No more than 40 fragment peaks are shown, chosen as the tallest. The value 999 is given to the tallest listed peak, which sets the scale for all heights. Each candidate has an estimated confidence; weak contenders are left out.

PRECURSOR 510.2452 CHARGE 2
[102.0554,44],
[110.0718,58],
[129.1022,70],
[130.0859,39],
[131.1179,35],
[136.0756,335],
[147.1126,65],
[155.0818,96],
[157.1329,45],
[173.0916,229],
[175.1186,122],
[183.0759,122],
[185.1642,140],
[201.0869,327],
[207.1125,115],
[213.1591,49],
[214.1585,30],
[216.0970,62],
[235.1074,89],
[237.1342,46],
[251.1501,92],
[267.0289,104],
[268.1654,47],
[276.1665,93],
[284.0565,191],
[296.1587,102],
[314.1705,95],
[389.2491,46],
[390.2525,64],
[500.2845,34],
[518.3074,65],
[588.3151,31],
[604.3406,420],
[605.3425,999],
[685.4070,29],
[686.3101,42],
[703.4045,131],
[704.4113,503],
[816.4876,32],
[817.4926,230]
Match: YAVYDNFK
Certainty: 90%
Also possible: none
PTMs: none
Chemical formula: C49H66N10O14
Protein: Tenascin N (tnn, F1QSR3)
Species: Danio rerio
Observed mass: 1018.476 Da
Order not shown by the fragments: Y1-A2, Y4-F7
Annotated peaks:
ion	m/z
y1-18	129.1022
y1-17	130.0859
Y immonium	136.0756
y1	147.1126
a2	207.1125
b2	235.1074
y5	686.3101

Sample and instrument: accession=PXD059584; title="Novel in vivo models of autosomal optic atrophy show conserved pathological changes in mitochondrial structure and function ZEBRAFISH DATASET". Derived from Danio rerio. 25 larval heads lysed in LYSE buffer with beads and sonication; iST kit (PreOmics) digestion; C18 nano-LC (Ultimate 3000 RSLCnano) on Q Exactive, HCD; MaxQuant label-free quantification. The sample: material: larval heads. Digest: trypsin. Recorded on Q Exactive. Peaks come from MaxQuant's processed lists, in which most multiply charged fragments are given as 1+.